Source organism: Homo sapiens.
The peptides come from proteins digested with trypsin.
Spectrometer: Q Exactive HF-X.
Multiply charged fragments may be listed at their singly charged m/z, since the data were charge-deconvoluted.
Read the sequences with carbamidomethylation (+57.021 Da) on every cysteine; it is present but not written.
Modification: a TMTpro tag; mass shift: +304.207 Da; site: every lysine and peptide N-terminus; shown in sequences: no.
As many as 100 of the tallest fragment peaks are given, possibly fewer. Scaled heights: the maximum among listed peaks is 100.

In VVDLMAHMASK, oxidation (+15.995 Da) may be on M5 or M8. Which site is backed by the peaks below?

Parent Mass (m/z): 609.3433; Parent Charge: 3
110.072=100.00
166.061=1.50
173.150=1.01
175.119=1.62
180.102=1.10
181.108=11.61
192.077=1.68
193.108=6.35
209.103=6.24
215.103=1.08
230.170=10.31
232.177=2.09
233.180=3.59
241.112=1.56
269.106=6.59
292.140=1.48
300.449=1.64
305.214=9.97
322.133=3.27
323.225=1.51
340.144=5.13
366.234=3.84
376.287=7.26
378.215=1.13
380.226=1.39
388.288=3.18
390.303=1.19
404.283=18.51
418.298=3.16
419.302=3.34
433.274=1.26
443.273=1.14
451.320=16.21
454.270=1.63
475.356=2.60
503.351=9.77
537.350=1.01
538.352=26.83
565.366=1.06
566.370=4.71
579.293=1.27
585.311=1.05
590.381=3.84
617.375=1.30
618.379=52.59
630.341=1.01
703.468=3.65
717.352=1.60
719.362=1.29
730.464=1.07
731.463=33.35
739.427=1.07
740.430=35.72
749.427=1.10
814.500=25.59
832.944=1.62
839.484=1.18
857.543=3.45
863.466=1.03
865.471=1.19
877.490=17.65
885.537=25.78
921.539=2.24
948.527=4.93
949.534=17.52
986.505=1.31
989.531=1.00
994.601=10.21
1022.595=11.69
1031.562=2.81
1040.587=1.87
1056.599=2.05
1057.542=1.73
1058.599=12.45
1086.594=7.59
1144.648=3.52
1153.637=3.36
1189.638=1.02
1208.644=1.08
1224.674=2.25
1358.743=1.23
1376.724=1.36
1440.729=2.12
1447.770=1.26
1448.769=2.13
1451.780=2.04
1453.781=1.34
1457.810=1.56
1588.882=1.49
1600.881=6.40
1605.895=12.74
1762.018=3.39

Modification at M5 explains y4 at 740.430, y5 at 877.490 and b6 at 949.534; modification at M8 does not. Localized to M5: VVDLM(ox)AHMASK.

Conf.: 99%
Labelled peaks:
- 110.072: immonium H
- 618.379: b3
- 740.430: y4
- 731.463: b4
- 538.352: y2
- 885.537: b6-CH4SO
- 814.500: b5-CH4SO
- 404.283: b1
- 877.490: y5
- 949.534: b6
- 451.320: y1
- 1058.599: a7
- 1022.595: b7-CH4SO
- 181.108: internal AH-CO
- 305.214: whole tag
- 503.351: b2
- 1086.594: b7
- 376.287: a1
- 269.106: internal HM
- 209.103: internal AH
- 340.144: internal AHM
- 948.527: y6
- 590.381: a3
- 703.468: a4
- 1144.648: y8-CH4SO
- 1153.637: b8-CH4SO
- 1031.562: y7-CH4SO
- 475.356: a2
- 1224.674: b9-CH4SO
- 921.539: a6
- 241.112: internal HM-CO
- 1358.743: y10-CH4SO
- 215.103: internal VD
- 1208.644: y8